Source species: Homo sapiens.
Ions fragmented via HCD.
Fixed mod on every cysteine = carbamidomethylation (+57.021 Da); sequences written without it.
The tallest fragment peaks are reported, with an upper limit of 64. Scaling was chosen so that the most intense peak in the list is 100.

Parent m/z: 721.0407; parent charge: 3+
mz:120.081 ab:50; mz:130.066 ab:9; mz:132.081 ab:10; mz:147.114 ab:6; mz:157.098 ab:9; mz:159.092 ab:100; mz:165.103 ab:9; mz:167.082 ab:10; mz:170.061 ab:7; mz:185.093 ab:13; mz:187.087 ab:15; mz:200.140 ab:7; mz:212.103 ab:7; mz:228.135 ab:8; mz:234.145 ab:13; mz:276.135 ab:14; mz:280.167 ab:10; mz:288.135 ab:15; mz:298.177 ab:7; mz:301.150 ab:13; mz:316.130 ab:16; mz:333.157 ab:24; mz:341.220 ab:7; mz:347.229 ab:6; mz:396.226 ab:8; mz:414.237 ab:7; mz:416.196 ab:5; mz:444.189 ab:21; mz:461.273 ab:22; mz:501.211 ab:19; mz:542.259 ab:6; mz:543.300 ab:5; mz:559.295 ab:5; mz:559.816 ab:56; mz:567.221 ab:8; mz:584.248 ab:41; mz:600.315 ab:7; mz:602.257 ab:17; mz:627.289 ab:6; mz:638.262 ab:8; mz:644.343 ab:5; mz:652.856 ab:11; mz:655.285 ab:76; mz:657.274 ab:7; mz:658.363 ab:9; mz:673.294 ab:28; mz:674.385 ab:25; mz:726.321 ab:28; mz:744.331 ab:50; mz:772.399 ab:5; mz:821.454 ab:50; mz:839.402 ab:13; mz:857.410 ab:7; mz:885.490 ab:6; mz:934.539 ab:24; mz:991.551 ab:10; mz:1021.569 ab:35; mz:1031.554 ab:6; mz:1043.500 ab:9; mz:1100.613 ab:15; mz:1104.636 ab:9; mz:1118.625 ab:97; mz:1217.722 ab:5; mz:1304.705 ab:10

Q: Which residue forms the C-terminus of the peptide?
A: Lysine, K.

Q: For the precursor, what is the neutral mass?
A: In daltons, 2160.100, from (m/z − 1.00728) × 3.

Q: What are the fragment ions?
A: y1 (147.114); y2 (234.145); y3 (347.229); y4 (461.273); y6 (674.385); y7 (821.454); y8 (934.539); y9 (1021.569); y10 (1118.625); y10++ (559.816); y11 (1304.705); y11++ (652.856); b3 (316.130); b4 (444.189); b5 (501.211); b6 (602.257); b7 (673.294); b8 (744.331); b9 (857.410); b10 (1043.500); y10-H2O (1100.613); y11-NH3++ (644.343); b6-H2O (584.248); b7-H2O (655.285); b8-H2O (726.321); b9-H2O (839.402); a3 (288.135); a4 (416.196); internal PS-CO (157.098); internal PS-H2O (167.082); internal PS (185.093); internal NL-CO (200.140); internal NL (228.135); internal FQ (276.135); internal PSL-H2O (280.167); internal PSL (298.177); internal GTAA (301.150); internal GFQ (333.157); internal VNLS (414.237); F immonium (120.081); W immonium (159.092)

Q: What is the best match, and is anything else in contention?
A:
  [-17.0265]-QGFQGTAAIWPSLFNVNLSK, high, 99%